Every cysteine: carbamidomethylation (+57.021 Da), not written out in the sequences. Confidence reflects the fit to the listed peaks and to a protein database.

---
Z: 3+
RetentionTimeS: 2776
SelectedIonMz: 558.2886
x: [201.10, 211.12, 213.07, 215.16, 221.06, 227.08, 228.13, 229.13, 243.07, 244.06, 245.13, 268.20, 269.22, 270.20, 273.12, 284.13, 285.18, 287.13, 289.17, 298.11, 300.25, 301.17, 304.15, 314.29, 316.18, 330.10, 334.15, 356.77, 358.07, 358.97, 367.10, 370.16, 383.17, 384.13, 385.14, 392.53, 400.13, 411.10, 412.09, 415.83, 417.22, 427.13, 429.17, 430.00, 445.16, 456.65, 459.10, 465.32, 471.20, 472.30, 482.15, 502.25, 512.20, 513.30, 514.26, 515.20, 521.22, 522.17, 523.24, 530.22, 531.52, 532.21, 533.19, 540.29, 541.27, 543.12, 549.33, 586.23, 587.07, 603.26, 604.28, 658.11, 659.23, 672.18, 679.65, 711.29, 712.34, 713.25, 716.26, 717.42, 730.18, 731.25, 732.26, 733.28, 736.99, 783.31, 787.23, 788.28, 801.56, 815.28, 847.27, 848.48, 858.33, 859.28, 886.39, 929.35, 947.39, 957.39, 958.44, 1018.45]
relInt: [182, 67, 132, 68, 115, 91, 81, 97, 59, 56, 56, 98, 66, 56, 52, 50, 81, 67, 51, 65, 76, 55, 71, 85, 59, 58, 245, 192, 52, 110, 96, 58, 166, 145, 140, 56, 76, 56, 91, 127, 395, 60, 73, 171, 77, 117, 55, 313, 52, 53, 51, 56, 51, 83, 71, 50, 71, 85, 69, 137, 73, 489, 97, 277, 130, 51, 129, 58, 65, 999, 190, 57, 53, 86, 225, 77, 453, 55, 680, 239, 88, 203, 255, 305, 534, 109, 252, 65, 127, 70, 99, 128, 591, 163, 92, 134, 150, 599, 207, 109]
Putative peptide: AEDSRLDAVLADIER, 0.99
Mods: none; Molecular formula: C69H117N21O27; Monoisotopic mass: 1671.8428 Da; Error: +0.7 ppm; Matched intensity: 45%; Backbone bonds with an ion: 11 of 14; Source protein: AB hydrolase superfamily protein YclE (yclE, P94407); Order not shown by the fragments: S4-L6, E14-R15
Fragment ions:
| m/z | ion |
|---|---|
| 603.26 | y_5 |
| 716.26 | y_6 |
| 957.39 | b_9 |
| 858.33 | b_8 |
| 736.99 | y_13 2+ |
| 532.21 | y_4 |
| 417.22 | y_3 |
| 787.23 | b_7 |
| 717.42 | y_6 isotope |
| 679.65 | y_12 2+ |
| 958.44 | b_9 isotope |
| 604.28 | y_5 isotope |
| 201.10 | b_2 |
| 859.28 | b_8 isotope |
| 801.56 | y_14 2+ |
| 533.19 | y_4 isotope |
| 886.39 | y_8 |
| 672.18 | b_6 |
| 304.15 | y_2 |
| 298.11 | b_3-H2O |
| 788.28 | b_7 isotope |
| 316.18 | b_3 |
| 586.23 | y_5-NH3 |

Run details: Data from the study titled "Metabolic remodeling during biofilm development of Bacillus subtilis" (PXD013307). Sample species: Bacillus subtilis subsp. subtilis NCIB 3610 = ATCC 6051 = DSM 10. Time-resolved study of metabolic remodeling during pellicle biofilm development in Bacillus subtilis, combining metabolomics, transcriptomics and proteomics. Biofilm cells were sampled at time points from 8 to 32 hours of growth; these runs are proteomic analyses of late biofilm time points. Recorded for this sample: strain: NCIB 3610; material: pellicle biofilm cells; time: 28 h. The protease used was trypsin. Fragmentation type: HCD. Fragment m/z values are accurate only to about 0.5.